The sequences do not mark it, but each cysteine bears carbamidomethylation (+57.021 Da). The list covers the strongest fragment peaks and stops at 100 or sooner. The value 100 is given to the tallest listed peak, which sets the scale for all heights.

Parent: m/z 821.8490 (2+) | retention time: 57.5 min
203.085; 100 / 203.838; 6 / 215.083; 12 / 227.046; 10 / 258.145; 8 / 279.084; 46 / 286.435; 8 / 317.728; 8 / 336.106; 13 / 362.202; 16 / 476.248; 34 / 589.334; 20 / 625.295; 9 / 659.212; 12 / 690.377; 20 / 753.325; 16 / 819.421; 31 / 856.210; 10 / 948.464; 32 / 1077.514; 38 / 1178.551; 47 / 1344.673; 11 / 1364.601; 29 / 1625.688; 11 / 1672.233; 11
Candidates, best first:
1. M(+15.99)MGETEEETLNSQK	0.50
2. MM(+15.99)GETEEETLNSQK	0.50
Protein match: Chaperone protein HtpG (htpG, P61184)
Location: 212-225
Protein's organism: Bdellovibrio bacteriovorus
Explained peaks under the best match:
362.20 → y3
476.25 → y4
589.33 → y5
690.38 → y6
819.42 → y7
948.46 → y8
1077.51 → y9
1178.55 → y10
1364.60 → y12
279.08 → b2
336.11 → b3
258.15 → y2-NH3
215.08 → b2-CH4SO

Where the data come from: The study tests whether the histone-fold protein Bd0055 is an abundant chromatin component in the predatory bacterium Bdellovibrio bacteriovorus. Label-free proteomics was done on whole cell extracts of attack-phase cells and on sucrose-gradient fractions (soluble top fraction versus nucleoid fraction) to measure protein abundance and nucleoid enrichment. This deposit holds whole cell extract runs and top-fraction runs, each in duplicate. Experimental condition: organism: Bdellovibrio bacteriovorus; material: cells; extract: whole cell extract; method: Q Exactive, HCD, 120 min gradient. The protease here was trypsin. The fragments were produced by HCD.